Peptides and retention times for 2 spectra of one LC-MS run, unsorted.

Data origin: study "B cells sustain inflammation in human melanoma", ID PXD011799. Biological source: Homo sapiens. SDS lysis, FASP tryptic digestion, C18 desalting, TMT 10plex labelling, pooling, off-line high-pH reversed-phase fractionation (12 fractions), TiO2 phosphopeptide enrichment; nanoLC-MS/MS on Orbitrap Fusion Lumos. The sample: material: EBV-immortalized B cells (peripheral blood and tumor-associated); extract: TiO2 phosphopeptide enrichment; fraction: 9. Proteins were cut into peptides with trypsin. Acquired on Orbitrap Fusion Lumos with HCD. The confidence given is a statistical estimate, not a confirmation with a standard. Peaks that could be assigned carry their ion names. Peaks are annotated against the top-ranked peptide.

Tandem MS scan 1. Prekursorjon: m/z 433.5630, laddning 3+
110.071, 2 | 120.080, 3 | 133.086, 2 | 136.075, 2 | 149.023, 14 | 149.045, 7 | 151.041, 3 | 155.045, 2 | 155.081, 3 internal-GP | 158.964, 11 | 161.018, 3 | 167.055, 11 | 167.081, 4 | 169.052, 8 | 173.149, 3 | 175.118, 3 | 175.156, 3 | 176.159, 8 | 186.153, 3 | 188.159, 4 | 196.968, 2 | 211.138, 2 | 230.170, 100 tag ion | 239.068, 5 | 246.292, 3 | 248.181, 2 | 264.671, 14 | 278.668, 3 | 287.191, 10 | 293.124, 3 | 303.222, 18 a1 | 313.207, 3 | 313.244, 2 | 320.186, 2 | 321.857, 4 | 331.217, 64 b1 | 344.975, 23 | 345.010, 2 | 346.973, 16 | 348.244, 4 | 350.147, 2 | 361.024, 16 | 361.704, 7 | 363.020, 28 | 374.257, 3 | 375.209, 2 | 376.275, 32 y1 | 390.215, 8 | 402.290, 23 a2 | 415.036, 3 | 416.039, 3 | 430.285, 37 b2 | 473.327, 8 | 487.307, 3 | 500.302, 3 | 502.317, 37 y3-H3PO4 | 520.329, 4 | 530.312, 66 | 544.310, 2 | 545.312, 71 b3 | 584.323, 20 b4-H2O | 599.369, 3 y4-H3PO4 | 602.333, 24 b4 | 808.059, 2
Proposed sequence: (tmt)-TVDGPS(ph)GK(tmt), probability 99%
RT: 48.3 min

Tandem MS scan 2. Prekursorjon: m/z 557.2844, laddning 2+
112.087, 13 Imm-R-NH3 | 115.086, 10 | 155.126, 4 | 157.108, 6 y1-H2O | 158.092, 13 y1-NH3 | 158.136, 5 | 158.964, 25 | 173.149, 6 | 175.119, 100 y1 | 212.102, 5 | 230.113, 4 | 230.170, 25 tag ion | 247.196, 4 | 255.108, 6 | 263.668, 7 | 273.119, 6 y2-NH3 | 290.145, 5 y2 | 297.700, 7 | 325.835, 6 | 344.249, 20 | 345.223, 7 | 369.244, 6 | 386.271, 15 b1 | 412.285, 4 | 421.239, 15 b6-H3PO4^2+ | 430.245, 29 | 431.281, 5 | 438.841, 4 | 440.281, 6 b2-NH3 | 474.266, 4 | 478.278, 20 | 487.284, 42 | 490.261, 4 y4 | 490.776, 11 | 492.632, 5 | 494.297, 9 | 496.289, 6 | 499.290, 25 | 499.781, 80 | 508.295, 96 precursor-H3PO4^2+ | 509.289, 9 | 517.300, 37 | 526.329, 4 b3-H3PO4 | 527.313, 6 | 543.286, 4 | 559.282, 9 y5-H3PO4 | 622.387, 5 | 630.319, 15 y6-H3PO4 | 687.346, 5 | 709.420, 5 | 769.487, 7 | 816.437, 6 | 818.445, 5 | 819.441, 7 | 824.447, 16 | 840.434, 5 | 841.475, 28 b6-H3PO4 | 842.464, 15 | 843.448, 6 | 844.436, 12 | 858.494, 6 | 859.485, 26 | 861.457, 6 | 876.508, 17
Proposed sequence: (tmt)-RAS(ph)LSDR, probability 90%; alternatively (tmt)-RASLS(ph)DR, probability 5%
The doubt is over which residue is modified.
RT: 28.6 min